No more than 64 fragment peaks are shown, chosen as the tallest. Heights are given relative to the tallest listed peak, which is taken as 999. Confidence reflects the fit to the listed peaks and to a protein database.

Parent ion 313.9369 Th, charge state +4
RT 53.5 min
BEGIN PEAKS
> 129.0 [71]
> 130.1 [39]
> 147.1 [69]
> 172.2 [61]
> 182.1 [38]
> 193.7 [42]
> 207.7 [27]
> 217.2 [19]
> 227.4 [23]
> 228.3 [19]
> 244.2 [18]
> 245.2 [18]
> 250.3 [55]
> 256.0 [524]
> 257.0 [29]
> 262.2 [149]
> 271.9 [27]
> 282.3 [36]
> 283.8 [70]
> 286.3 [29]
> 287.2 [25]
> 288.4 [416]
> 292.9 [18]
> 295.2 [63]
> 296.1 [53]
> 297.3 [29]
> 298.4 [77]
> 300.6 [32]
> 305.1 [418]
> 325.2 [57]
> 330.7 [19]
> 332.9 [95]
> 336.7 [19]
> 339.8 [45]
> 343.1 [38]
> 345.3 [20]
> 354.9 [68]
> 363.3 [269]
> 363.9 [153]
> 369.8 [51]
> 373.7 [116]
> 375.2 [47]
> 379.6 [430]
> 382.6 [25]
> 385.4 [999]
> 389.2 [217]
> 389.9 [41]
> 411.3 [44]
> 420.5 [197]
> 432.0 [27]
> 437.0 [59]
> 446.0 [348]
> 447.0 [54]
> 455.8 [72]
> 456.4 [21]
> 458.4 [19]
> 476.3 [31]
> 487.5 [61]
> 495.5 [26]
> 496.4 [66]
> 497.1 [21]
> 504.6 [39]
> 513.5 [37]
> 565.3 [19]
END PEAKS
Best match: VKDALHLLTDK (prob. 0.99)
Modifications: none
Formula: C56H97N15O17
Calculated mass: 1251.7187 Da
Share of listed intensity explained: 39%
Bond coverage: 7 of 10
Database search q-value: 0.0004
Protein: AraC family transcriptional regulator (BatF92_31980, A0A0P0F2J8)
Protein's organism: Bacteroides thetaiotaomicron
Fragment matches:
  262.2 y2+
  363.3 y3+
  476.3 y4+
  363.9 y6++
  420.5 y7++
  385.4 y10+++
  332.9 b6++
  389.2 b7++
  446.0 b8++

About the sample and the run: Source organism: Bacteroides thetaiotaomicron. Recorded for this sample: strain: 3731. Enzyme: trypsin. Instrument: LTQ Orbitrap Classic, CID. Fragments were measured at unit resolution, so match them within 0.5 m/z.